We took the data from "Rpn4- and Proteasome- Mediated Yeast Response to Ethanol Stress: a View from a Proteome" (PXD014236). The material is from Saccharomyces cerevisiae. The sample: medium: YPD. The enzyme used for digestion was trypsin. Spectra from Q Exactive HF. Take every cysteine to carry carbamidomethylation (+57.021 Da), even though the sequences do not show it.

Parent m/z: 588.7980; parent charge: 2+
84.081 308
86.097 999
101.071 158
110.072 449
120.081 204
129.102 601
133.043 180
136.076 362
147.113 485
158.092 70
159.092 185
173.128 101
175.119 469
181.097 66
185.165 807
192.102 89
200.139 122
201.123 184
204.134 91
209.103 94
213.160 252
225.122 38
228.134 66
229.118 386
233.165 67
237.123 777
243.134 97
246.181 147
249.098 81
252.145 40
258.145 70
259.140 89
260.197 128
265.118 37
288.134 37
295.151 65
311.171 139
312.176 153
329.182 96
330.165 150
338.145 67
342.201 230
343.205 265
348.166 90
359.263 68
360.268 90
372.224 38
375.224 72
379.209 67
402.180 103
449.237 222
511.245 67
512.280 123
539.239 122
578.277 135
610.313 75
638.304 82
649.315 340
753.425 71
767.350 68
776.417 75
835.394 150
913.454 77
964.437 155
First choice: VIEWAEHHR - high
Mass error: -1.8 ppm | Backbone bonds with an ion: 7 of 8 | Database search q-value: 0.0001 | Protein match: Suppressor of kinetochore protein 1 (SKP1, P52286) | Location: 90-98 | Taxon: Saccharomyces cerevisiae | Measured neutral mass: 1175.581 Da | Order taken from the database: V1-I2
Annotation: 175.119 (y1); 312.176 (y2); 449.237 (y3); 578.277 (y4); 649.315 (y5); 835.394 (y6); 964.437 (y7); 213.160 (b2); 342.201 (b3); 158.092 (y1-NH3); 295.151 (y2-NH3); 185.165 (a2); 338.145 (int(AEH)); 86.097 (immonium L/I); 110.072 (immonium H); 159.092 (immonium W)
Likely co-fragmented peptide: TYCLQHVEK (2+), giving 147.113 (y1); 265.118 (b2); 375.224 (y3); 512.280 (y4); 753.425 (y6); 913.454 (y7)